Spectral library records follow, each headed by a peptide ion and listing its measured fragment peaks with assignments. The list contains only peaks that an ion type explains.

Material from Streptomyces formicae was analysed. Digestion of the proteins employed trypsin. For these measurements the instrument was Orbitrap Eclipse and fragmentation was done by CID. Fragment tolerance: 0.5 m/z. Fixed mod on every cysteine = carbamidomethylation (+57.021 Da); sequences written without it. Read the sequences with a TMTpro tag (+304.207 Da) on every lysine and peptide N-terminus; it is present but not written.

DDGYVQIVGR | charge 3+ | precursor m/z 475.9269
<peaks>
- [427.70,100] b5++
- [755.31,83] b4
- [572.31,77] y5
- [548.28,59] b7++
- [331.23,58] y3
- [444.29,45] y4
- [597.80,40] b8++
- [336.17,30] y6++
- [232.14,20] y2
- [491.71,19] b6++
- [286.56,17] y5++
- [854.48,17] b5
- [756.32,16] b4 M+1
- [573.36,15] y5 M+1
- [592.30,13] b3
- [671.48,11] y6
- [378.19,9] b4++
- [418.77,9] b5-H2O++
- [445.31,8] y4 M+1
- [593.15,4] b3 M+1
</peaks>
ID confidence: almost certain

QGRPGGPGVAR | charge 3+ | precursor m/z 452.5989
<peaks>
- [323.67,100] b3++
- [591.33,89] b10++
- [710.34,83] y8
- [555.87,55] b9++
- [355.66,46] y8++
- [556.35,27] y6
- [613.35,26] y7
- [433.22,25] b1
- [629.36,22] b3-NH3
- [175.12,20] y1
- [711.33,16] y8 M+1
- [499.28,13] y5
- [614.29,13] y7 M+1
- [743.46,12] b4
</peaks>
ID confidence: almost certain

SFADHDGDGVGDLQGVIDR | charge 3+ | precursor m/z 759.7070
<peaks>
- [972.49,100] y9
- [575.24,57] b8++
- [653.29,55] b10++
- [603.76,47] b9++
- [739.25,42] b12++
- [1128.57,39] y11
- [489.18,36] b6++
- [800.48,32] y7
- [725.40,27] b4
- [973.50,25] y9 M+1
- [687.36,20] y6
- [859.86,19] b14++
- [1300.66,16] y13
- [1051.94,15] b18++
- [644.43,15] b10-H2O++
- [559.31,14] y5
- [937.86,13] b16++
- [1129.59,13] y11 M+1
- [681.76,12] b11++
- [796.10,12] b13++
- [1415.69,10] y14
- [1301.57,10] y13 M+1
- [730.31,9] b12-H2O++
- [915.52,9] y8
- [594.76,8] b9-H2O++
- [1071.51,8] y10
- [403.19,7] y3
- [776.72,7] y15++
- [801.45,7] y7 M+1
- [1243.67,7] y12
- [431.73,7] b5++
- [888.40,7] b15++
- [726.40,6] b4 M+1
- [862.37,6] b5
- [1416.67,6] y14 M+1
- [517.69,6] b7++
- [994.40,5] b17++
- [610.30,5] b3
</peaks>
ID confidence: almost certain